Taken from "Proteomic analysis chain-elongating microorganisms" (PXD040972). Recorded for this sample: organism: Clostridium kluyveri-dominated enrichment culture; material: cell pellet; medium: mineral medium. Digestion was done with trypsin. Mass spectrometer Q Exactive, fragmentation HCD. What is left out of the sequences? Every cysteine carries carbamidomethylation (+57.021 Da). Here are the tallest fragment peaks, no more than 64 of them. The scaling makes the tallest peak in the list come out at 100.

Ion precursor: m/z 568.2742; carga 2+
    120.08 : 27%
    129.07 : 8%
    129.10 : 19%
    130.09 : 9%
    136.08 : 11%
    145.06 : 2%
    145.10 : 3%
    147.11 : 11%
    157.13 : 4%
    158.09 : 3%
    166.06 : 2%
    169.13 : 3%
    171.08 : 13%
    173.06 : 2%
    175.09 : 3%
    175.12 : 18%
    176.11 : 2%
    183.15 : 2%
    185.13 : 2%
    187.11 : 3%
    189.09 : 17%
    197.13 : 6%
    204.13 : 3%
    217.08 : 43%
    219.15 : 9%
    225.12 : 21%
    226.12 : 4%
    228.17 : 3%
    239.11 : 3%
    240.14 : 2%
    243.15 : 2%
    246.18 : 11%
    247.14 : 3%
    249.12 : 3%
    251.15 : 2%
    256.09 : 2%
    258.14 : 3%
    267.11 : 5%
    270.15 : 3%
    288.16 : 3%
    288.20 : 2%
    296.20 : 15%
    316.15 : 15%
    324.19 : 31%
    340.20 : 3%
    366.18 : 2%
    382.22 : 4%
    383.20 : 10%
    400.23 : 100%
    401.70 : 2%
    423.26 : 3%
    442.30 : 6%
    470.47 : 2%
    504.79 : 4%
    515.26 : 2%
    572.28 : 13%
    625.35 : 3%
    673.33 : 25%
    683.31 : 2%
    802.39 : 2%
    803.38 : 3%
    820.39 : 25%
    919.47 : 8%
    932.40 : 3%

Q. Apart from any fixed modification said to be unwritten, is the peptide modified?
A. Negative.

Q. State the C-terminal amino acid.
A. R (arginine).

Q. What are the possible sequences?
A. TDVFTGDPQR (0.99)

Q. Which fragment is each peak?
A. y3 at 400.23, b2 at 217.08, Imm-F at 120.08, y6 at 673.33, y7 at 820.39, y1 at 175.12, a2 at 189.09, b3 at 316.15, y5 at 572.28, y3-NH3 at 383.20, int. VF-CO at 219.15, y8 at 919.47, int. PQ at 226.12, y3-H2O at 382.22, int. VF at 247.14, int. FT at 249.12, a3 at 288.16, y1-NH3 at 158.09, int. GD-CO at 145.06, y7-H2O at 802.39, y4 at 515.26, int. GD at 173.06, y7-H2O^2 at 401.70

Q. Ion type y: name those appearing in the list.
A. y1, y3, y4, y5, y6, y7 and y8.

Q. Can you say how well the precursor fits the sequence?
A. +2.9 ppm, based on a calculated m/z of 568.2726.